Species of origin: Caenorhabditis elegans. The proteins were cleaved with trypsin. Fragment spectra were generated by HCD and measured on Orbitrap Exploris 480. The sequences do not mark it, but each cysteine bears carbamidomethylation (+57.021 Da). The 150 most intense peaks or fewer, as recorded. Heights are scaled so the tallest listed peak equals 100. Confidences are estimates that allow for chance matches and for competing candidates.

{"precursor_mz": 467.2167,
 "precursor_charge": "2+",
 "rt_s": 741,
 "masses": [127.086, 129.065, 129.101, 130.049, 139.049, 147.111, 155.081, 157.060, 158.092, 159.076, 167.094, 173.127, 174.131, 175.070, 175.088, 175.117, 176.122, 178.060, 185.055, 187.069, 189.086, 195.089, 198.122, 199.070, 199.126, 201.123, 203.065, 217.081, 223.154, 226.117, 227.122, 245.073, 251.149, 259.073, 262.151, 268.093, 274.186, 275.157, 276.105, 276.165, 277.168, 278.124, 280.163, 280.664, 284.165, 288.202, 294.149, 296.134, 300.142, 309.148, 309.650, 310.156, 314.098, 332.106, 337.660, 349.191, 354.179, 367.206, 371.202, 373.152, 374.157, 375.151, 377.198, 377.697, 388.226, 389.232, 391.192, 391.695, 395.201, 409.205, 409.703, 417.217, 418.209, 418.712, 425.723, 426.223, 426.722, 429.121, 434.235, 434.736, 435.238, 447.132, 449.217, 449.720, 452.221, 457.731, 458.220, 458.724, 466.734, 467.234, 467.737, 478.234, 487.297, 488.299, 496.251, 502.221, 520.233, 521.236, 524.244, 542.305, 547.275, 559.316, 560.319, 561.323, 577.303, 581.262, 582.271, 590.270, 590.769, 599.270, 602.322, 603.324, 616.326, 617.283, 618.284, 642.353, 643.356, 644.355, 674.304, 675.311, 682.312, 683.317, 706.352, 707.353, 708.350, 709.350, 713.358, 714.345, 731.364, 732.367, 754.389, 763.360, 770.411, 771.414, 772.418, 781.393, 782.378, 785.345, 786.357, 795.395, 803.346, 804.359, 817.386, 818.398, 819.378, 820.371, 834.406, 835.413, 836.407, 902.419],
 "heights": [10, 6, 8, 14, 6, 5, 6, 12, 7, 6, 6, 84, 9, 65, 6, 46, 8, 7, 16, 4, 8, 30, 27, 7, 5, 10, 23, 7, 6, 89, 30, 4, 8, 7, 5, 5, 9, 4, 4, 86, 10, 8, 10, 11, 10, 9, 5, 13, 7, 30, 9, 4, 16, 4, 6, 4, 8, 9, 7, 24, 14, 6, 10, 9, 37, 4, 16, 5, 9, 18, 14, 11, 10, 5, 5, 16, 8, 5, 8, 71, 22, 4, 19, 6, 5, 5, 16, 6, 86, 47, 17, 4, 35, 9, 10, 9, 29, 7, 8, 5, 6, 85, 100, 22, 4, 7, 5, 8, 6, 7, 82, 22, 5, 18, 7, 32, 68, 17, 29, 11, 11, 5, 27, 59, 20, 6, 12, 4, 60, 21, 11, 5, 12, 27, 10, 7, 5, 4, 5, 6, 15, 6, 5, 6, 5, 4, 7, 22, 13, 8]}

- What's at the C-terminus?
  Arginine (R)

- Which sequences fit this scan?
  DSEDVNVR (99%)

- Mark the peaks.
  158.09  y1-NH3
175.07  a2
175.12  y1
176.12  y1 isotope
185.06  b2-H2O
203.07  b2
274.19  y2
314.10  b3-H2O
332.11  b3
371.20  y3-NH3
388.23  y3
389.23  y3 isotope
429.12  b4-H2O
447.13  b4
487.30  y4
488.30  y4 isotope
602.32  y5
603.32  y5 isotope
713.36  y6-H2O
714.35  y6-NH3
731.36  y6
732.37  y6 isotope
818.40  y7

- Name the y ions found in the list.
  y1, y2, y3, y4, y5, y6 and y7.

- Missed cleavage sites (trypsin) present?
  Missed cleavages: none.